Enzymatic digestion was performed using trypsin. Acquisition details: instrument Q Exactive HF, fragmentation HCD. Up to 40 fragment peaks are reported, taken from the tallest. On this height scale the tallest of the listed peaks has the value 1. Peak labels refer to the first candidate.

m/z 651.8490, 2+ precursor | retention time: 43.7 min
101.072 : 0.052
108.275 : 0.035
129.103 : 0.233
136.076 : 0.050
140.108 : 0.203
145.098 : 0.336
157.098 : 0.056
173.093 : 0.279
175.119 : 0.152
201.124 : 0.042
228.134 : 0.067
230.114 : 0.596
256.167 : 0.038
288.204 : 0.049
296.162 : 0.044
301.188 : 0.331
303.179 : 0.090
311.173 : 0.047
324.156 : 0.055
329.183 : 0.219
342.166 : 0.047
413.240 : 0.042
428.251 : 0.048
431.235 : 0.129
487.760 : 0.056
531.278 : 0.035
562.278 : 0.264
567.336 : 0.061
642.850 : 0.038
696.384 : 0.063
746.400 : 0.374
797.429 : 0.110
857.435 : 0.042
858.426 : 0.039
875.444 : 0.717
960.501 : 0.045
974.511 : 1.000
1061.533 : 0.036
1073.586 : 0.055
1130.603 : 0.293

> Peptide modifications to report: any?
Yes, specifically propionylation on K7.

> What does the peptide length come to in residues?
11 amino acid residues.

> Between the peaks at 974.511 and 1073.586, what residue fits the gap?
The gap comes to 99.075. The residue that fits is valine (V), residue mass 99.068.

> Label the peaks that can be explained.
175.119 y1 +R, 303.179 y2 +Q, 431.235 y3 +Q, 562.278 y4 +M, 746.400 y5 +K[+56.0262], 875.444 y6 +E, 974.511 y7 +V, 487.760 y7++, 1073.586 y8 +V, 1130.603 y9 +G, 173.093 b2 +TA, 230.114 b3 +G, 329.183 b4 +V, 428.251 b5 +V, 857.435 y6-H2O, 311.173 b4-H2O, 145.098 a2, 301.188 a4, 129.103 int(GV-CO), 157.098 int(GV), 228.134 int(AGV), 256.167 int(GVV), 413.240 int(VEK[+56.0262]), 101.072 immonium Q

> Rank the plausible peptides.
TAGVVEK[+56.0262]MQQR (0.90)